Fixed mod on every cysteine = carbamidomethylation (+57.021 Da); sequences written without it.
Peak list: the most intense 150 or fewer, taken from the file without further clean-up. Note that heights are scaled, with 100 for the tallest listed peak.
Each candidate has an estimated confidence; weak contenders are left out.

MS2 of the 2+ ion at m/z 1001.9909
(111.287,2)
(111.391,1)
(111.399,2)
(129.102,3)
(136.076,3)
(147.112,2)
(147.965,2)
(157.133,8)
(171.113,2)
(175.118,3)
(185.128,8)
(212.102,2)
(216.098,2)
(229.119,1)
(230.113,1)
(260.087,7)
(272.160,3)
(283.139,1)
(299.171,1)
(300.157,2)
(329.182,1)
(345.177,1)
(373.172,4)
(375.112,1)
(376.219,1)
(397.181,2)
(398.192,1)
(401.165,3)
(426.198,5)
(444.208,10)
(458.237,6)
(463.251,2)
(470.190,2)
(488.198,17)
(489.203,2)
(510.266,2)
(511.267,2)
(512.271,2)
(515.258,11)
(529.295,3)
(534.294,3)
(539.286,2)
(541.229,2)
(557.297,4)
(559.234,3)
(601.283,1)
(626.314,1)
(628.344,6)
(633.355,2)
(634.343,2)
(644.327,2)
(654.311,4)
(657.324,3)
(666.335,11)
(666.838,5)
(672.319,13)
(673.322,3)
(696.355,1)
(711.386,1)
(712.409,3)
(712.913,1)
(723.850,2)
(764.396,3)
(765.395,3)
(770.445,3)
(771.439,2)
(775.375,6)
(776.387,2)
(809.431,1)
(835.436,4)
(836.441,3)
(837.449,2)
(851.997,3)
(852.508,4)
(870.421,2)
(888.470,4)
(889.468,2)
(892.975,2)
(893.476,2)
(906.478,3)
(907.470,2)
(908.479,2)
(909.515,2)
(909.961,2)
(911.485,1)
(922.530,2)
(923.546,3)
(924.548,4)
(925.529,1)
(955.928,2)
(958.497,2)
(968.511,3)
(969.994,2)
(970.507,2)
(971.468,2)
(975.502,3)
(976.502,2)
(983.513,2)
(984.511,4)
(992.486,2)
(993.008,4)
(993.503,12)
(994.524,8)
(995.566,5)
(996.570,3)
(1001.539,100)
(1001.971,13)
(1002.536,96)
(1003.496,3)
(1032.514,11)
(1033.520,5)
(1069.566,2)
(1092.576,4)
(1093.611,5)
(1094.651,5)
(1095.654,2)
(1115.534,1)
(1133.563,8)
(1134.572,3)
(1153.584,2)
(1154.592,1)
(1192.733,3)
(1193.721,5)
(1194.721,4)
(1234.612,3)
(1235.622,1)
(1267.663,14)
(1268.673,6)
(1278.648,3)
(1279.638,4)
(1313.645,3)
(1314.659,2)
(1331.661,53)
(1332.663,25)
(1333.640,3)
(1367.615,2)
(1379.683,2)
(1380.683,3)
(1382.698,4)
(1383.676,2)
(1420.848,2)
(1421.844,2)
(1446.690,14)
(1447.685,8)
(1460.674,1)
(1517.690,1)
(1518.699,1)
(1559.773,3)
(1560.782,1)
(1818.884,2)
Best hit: AISGDLDPTTGSIM[Oxidation]LGPGER
Assignment confidence: confident
PTMs: oxidation on M14
Chemical formula: C83H139N23O32S
Calculated monoisotopic mass: 2001.9677 Da
Precursor mass error: -0.2 ppm
Intensity explained: 42%
Bond coverage: 16 of 19
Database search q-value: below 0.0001
Neutral mass: 2001.967 Da
Order not shown by the fragments: A1-I2, P17-E19
What each peak is: 175.118 = y1+; 458.237 = y4+; 515.258 = y5+; 628.344 = y6+; 775.375 = y7+; 888.470 = y8+; 975.502 = y9+; 1032.514 = y10+; 1133.563 = y11+; 1234.612 = y12+; 1331.661 = y13+; 666.335 = y13++; 1446.690 = y14+; 723.850 = y14++; 1559.773 = y15+; 185.128 = b2+; 272.160 = b3+; 329.182 = b4+; 444.208 = b5+; 557.297 = b6+; 672.319 = b7+; 870.421 = b9+; 971.468 = b10+; 1115.534 = b12+; 968.511 = y10-CH4SO+; 1069.566 = y11-CH4SO+; 1267.663 = y13-CH4SO+; 1313.645 = y13-H2O+; 657.324 = y13-H2O++; 1382.698 = y14-CH4SO+; 426.198 = b5-H2O+; 539.286 = b6-H2O+; 654.311 = b7-H2O+; 157.133 = a2+; 529.295 = a6+; 644.327 = a7+; 969.994 = precursor-CH4SO++; 171.113 = int. LG; 212.102 = int. GPG; 229.119 = int. DL; 260.087 = int. SGD; 300.157 = int. PTT; 373.172 = int. ISGD; 401.165 = int. GDLD; 666.838 = y13++ isotope; 673.322 = b7+ isotope; 889.468 = y8+ isotope; 976.502 = y9+ isotope; 1033.520 = y10+ isotope; 1134.572 = y11+ isotope; 1235.622 = y12+ isotope; 1268.673 = y13-CH4SO+ isotope; 1314.659 = y13-H2O+ isotope; 1332.663 = y13+ isotope; 1447.685 = y14+ isotope; 1560.782 = y15+ isotope

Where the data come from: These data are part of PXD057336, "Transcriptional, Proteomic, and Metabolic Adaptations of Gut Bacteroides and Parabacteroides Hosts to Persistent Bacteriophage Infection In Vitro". Enzyme: trypsin. The mass spectrometer used was Orbitrap Exploris 480, with HCD as the fragmentation method.